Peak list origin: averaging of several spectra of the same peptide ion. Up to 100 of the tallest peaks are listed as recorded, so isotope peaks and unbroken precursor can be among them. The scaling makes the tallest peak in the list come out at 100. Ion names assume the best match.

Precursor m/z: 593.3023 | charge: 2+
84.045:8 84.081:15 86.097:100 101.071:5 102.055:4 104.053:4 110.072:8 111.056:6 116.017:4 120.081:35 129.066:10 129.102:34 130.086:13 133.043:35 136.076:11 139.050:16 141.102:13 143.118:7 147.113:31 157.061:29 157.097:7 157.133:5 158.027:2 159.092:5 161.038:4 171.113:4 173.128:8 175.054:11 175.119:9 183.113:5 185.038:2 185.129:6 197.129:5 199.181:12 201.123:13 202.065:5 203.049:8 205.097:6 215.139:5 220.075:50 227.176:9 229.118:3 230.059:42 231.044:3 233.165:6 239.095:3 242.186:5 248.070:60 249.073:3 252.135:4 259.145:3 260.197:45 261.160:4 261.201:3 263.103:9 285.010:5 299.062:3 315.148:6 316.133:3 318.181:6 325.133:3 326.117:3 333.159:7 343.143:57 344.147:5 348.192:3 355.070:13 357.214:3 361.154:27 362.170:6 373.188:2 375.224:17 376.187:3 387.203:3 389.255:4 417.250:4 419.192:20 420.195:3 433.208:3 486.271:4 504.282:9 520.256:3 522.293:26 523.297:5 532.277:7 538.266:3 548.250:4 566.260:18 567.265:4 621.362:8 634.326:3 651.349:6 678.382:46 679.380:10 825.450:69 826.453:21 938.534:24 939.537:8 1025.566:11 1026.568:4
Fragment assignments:
y1	147.113
y2	260.197
y3	375.224
y4	522.293
y5	621.362
y6	678.382
y7	825.450
y8	938.534
y9	1025.566
b2	248.070
b3	361.154
y1-H2O	129.102
y1-NH3	130.086
y2-H2O	242.186
y3-H2O	357.214
y4-H2O	504.282
b2-H2O	230.059
b3-H2O	343.143
a1	133.043
a2	220.075
a3	333.159
internal GV	157.097
internal SI-CO	173.128
internal SI-H2O	183.113
internal SI	201.123
internal FG	205.097
internal DI	229.118
internal IF-CO	233.165
internal IF	261.160
internal FD	263.103
internal IFG	318.181
internal SIF	348.192
internal VFD	362.170
internal FDI	376.187
internal IFGV	417.250
internal GVFD	419.192
K-NH3 immonium	84.081
L/I immonium	86.097
F immonium	120.081
b2 M+1	249.073
y2 M+1	261.201
b3-H2O M+1	344.147
internal GVFD M+1	420.195
y4 M+1	523.297
y6 M+1	679.380
y7 M+1	826.453
y8 M+1	939.537
y9 M+1	1026.568
Match: C[+57.0215]SIFGVFDIK
Estimated probability: 99%
PTMs: carbamidomethylation on C1; Theoretical neutral mass: 1184.5900 Da; Bonds covered: 9 of 9; Source protein: Asparagine synthetase B [glutamine-hydrolyzing] (asnB, P22106); Order not shown by the fragments: none

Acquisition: The sample was prepared from Escherichia coli. Fragmentation type: HCD.